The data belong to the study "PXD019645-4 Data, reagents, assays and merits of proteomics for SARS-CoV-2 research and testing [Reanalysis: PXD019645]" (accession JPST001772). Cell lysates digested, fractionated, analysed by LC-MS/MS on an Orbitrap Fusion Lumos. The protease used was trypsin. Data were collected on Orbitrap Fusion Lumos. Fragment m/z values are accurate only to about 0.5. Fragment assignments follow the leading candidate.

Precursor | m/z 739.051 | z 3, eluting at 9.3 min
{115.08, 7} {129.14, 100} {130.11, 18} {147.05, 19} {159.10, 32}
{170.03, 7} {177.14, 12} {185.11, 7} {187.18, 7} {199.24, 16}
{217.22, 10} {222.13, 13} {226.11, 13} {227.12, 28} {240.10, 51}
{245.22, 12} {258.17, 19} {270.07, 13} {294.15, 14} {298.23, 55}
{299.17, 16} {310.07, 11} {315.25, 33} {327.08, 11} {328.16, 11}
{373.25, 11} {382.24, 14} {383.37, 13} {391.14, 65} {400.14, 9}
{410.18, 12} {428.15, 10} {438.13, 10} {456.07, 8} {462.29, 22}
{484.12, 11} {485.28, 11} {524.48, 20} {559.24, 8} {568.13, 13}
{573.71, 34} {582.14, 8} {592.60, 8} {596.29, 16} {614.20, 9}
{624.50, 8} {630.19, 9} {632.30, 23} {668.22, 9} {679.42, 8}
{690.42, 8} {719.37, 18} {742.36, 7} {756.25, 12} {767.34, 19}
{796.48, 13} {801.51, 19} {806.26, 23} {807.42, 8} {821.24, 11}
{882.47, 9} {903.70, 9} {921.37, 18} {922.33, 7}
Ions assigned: {"147.05": "y(1)+ +K", "294.15": "y(2)+ +F", "391.14": "y(3)+ +P", "462.29": "y(4)+ +A", "632.30": "y(6)+ +GL", "719.37": "y(7)+ +S", "806.26": "y(8)+ +S", "921.37": "y(9)+ +D", "573.71": "y(11)++ +PQ", "624.50": "y(12)++ +T", "801.51": "y(15)++ +KPE", "258.17": "b(2)+ +EK", "315.25": "b(3)+ +G", "428.15": "b(4)+ +I", "614.20": "b(5)+ +W", "742.36": "b(6)+ +K", "129.14": "y(1)-H2O+", "373.25": "y(3)-H2O+", "240.10": "b(2)-H2O+", "410.18": "b(4)-H2O+", "596.29": "b(5)-H2O+", "821.24": "b(15)++ or b(7)-H2O+", "159.10": "imm W", "807.42": "y(8)+ isotope", "922.33": "y(9)+ isotope"}
Proposed sequence: EKGIWKPETPQDSSGLAPFK (prob. 0.99)
Modifications: none; Formula: C101H155N25O31; Monoisotopic mass: 2214.1321 Da; Matched intensity: 54%; Cleavages seen: 15 of 19; Stretches of unproven order: E1-K2, P7-E8, P10-Q11, G15-L16